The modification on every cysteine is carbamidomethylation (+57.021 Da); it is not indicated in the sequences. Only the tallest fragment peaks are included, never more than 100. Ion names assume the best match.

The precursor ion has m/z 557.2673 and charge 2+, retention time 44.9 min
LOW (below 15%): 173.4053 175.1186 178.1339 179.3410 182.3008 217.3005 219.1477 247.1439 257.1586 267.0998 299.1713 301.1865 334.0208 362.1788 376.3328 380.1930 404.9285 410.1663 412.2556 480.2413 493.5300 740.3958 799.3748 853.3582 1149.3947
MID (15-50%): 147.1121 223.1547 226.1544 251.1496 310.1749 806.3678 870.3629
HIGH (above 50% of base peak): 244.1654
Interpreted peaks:
ion	m/z
y2	244.1654
b2	251.1496
b7-CH4SO	806.3678
b7	870.3629
y1	147.1121
a2	223.1547
y2-H2O	226.1544
b3-H2O	362.1788
b3	380.1930
Interpretation: HLEM(ox)DIDPK 95%
Molecular formula: C47H76N12O17S
Share of listed intensity explained: 64%
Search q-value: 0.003
Residues whose order the peaks leave open: H1-L2, M4-D7

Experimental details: The proteins were cleaved with trypsin. The data were collected using HCD fragmentation.